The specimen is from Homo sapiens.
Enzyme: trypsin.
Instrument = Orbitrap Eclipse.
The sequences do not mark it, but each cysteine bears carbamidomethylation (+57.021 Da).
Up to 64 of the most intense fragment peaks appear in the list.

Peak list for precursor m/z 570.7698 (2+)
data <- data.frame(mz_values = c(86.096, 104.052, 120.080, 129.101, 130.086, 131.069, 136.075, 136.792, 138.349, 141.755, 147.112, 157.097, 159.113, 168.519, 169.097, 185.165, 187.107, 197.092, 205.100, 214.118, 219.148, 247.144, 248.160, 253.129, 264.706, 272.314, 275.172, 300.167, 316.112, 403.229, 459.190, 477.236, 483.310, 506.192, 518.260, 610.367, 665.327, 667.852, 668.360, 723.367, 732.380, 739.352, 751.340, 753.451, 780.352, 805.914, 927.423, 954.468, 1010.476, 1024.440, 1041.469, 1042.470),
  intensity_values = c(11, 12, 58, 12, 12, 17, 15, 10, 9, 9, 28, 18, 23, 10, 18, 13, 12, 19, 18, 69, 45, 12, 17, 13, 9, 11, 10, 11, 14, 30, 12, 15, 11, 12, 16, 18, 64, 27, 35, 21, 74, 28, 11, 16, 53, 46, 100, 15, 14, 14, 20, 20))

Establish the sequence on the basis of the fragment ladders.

Neutral precursor mass: 1139.525 Da, from m/z 570.7698 at charge 2+.

We read the y series from the C-terminus, starting from water plus a proton (19.018):
y1 147.112: +128.094 = K
y2 275.172: +128.060 = Q
y? 403.229: +128.057 = a gap that could be Q, or A + G
y? 518.260: +115.031 = D
y? 665.327: +147.067 = F
y? 780.352: +115.025 = D
y? 927.423: +147.071 = F
y? 1041.469: +114.046 = N
Gap from the last y ion to MH+: 99.06 = V

What the steps support is VNFDFD[gap 128.057]QK; they leave the rest open.

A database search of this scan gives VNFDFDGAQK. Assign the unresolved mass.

GA weighs 128.059, for the gap of 128.057.
Calculated mass 1139.525 Da; observed 1139.525 Da.

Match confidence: almost certain, 99%
Ion assignments: imm. F at 120.080, y1-H2O at 129.101, y1-NH3 at 130.086, y1 at 147.112, b2-NH3 at 197.092, b2 at 214.118, y2 at 275.172, y4 at 403.229, b4-NH3 at 459.190, y5 at 518.260, y6 at 665.327, y7 at 780.352, y8 at 927.423, y9-NH3 at 1024.440, y9 at 1041.469, y9 13C at 1042.470